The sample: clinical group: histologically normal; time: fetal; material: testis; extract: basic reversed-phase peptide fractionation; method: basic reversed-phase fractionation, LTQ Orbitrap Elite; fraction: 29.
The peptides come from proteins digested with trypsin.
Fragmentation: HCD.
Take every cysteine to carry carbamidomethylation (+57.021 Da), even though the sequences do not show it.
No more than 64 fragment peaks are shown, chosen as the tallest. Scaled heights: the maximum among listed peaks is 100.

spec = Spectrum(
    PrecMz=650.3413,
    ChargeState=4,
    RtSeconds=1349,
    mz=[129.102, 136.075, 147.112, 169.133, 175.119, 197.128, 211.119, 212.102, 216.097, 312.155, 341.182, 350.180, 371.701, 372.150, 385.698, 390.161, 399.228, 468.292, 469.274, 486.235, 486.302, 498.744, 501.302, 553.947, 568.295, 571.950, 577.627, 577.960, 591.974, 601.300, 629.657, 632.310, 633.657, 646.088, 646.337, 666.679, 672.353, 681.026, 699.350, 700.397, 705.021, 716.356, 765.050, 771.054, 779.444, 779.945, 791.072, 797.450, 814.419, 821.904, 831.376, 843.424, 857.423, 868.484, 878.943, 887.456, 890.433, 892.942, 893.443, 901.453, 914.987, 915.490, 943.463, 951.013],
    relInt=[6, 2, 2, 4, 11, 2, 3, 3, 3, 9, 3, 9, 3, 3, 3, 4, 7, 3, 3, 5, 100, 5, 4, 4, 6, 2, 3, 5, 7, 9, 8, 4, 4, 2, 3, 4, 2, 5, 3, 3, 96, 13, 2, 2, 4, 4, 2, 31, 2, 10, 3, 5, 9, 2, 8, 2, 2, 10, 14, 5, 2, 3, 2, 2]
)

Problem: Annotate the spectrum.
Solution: y1 +R (175.119), y4 +PTL (486.302), y6 +VD (700.397), y7 +P (797.450), y7 2+ (399.228), y8 +A (868.484), y17 2+ (914.987), y22 3+ (791.072), b4 (486.235), b6 +GR (699.350), b6 2+ (350.180), b7 2+ +A (385.698), b9 2+ +PE (498.744), b15 3+ (553.947), b16 3+ +A (577.627), b17 2+ +A (901.453), b17 3+ (601.300), b18 3+ +P (633.657), b19 3+ +V (666.679), b20 3+ +D (705.021), b22 3+ +PT (771.054), y4-H2O (468.292), y4-NH3 (469.274), y7-H2O (779.444), b2-NH3 (211.119), b11-NH3 2+ (632.310), b13-NH3 2+ (716.356), b15-NH3 2+ (821.904), b16-NH3 2+ (857.423), b17-NH3 2+ (892.942), prec-NH3 4+ (646.088), internal PV-CO (169.133), internal PV (197.128), internal PN (212.102), internal PVD (312.155), b16 3+ isotope (577.960), prec-NH3 4+ isotope (646.337), b17-NH3 2+ isotope (893.443), y17 2+ isotope (915.490)

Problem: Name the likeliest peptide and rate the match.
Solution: AREEGRAPEQRPAPNAAPVDPTLR [0.99]

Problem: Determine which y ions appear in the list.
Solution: y1, y4, y6, y7, y8, y17 and y22.

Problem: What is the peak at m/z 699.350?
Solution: The signal at m/z 699.350 corresponds to b6, namely the first 6 residues (AREEGR), charge 1+.

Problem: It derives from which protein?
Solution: Parafibromin (CDC73, Q6P1J9), residues 258 to 281.